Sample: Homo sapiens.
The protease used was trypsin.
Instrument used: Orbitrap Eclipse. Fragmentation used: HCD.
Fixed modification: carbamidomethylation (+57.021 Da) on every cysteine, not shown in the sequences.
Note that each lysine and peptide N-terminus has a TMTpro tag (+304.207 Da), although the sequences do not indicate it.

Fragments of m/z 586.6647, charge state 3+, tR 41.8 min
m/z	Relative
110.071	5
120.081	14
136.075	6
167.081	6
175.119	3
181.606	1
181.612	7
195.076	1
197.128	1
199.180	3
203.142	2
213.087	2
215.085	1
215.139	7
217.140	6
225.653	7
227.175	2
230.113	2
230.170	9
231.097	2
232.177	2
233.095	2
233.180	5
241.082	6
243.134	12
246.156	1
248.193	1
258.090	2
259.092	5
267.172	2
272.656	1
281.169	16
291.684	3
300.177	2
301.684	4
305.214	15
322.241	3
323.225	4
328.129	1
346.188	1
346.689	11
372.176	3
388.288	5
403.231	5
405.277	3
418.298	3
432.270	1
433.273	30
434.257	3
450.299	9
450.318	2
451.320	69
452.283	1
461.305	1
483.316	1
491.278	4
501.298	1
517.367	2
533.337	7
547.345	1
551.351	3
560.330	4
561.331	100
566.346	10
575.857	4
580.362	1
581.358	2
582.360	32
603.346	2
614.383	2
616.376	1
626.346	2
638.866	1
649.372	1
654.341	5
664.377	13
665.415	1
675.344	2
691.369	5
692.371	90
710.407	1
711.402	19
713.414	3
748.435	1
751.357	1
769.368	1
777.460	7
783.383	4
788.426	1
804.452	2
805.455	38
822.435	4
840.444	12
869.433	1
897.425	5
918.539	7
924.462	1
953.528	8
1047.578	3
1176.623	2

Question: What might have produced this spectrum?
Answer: {"QQMILEEMK": "confident, 99%"}

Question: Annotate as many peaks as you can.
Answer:
- internal IL-CO, 199.18
- internal LE-CO, 215.14
- internal IL, 227.18
- internal EE-CO, 231.10
- internal EE-H2O, 241.08
- internal LE, 243.13
- internal EE, 259.09
- y2²⁺, 291.68
- intact tag, 305.21
- internal LEE, 372.18
- a1, 405.28
- b1, 433.27
- y1, 451.32
- a2, 533.34
- b2, 561.33
- y2, 582.36
- a3, 664.38
- b3-NH3, 675.34
- b3, 692.37
- y3, 711.40
- a4, 777.46
- b4-NH3, 788.43
- b4, 805.46
- y4-H2O, 822.44
- y4, 840.44
- b5, 918.54
- y5, 953.53
- b6, 1047.58
- b7, 1176.62

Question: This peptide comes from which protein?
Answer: Bromodomain adjacent to zinc finger domain protein 2A (BAZ2A, Q9UIF9), residues 813 to 821.

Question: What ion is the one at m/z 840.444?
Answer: Assignment for m/z 840.444: y4, i.e. the last 4 residues (EEMK), charge 1+.

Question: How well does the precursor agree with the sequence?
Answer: Calc. m/z 586.6644, error +0.6 ppm.

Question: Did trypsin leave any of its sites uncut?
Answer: The peptide contains none.